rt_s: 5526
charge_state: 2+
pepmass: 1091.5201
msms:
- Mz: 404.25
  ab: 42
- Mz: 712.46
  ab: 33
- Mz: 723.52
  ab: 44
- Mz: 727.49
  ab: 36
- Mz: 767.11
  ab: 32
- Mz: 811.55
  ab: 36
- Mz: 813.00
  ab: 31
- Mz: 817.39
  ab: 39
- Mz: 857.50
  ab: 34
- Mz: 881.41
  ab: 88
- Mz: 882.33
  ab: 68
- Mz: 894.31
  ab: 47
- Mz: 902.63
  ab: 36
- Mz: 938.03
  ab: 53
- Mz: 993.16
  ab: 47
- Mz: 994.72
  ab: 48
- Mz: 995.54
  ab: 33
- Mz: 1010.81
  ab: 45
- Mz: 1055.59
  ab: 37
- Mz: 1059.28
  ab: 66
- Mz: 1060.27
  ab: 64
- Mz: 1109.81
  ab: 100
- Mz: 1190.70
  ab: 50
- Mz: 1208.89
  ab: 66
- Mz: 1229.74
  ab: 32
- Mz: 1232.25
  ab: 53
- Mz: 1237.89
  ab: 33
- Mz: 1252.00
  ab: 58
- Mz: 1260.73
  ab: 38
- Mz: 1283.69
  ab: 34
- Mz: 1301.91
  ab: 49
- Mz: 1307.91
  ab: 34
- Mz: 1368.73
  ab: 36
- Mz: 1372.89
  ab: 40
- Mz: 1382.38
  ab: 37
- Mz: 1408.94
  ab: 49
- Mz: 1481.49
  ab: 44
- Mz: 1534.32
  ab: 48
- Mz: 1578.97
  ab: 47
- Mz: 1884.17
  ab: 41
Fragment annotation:
1109.81,y11
881.41,y9
1208.89,y12
1301.91,b12
1408.94,y14
994.72,y10
723.52,y7
857.50,b8-H2O
1307.91,y13
995.54,y10 13C
Shortlist: {"M[Oxidation]PVEEGDTVVDLGTGSGYALR": 0.90}
Elemental formula: C92H148N24O35S
Error: -0.1 ppm
Explained intensity: 29%
Backbone bonds with an ion: 7 of 20
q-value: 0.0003
Precursor neutral mass: 2181.026 Da

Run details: Organism(s): Haloferax volcanii. Nickel-chelating Sepharose affinity eluates dialyzed, trypsin digested, C18 desalted; nanoLC on 50 cm C18 column, Orbitrap Velos Pro, data-dependent CID or HCD MS/MS; Proteome Discoverer SEQUEST search. The digesting enzyme was trypsin. Measured on LTQ Orbitrap Velos (CID). Expect fragment mass errors of up to 0.5 m/z.